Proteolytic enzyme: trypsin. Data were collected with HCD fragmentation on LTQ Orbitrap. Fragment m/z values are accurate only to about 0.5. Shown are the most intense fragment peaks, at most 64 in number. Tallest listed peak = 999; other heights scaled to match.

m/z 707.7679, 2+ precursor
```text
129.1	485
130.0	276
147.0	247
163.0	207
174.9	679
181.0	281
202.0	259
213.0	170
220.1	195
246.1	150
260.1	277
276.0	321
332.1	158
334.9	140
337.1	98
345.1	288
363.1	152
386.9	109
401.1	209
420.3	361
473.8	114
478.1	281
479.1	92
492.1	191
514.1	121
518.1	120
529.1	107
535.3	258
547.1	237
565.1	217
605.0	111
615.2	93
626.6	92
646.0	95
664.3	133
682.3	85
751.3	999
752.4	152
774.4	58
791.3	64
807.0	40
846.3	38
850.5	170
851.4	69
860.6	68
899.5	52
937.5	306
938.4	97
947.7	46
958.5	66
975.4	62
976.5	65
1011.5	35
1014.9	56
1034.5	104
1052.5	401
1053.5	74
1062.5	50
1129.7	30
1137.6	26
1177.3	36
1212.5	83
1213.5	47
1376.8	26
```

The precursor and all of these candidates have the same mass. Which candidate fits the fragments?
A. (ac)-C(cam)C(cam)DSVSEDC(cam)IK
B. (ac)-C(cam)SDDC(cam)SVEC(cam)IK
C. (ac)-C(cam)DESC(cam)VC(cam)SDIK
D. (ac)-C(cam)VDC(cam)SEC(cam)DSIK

A. Number of matched b and y ions: 13 for A, 4 for B, 3 for C and 5 for D.

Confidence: 0.90
Peaks accounted for: 129.1 (y1-H2O), 147.0 (y1), 174.9 (a1), 260.1 (y2), 334.9 (a2), 345.1 (b2-H2O), 363.1 (b2), 420.3 (y3), 478.1 (b3), 479.1 (b3 isotope), 535.3 (y4), 547.1 (b4-H2O), 565.1 (b4), 664.3 (y5 or b5), 751.3 (y6 or b6), 850.5 (y7), 851.4 (y7 isotope), 937.5 (y8), 938.4 (y8 isotope), 1034.5 (y9-H2O), 1052.5 (y9), 1053.5 (y9 isotope), 1212.5 (y10), 1213.5 (y10 isotope)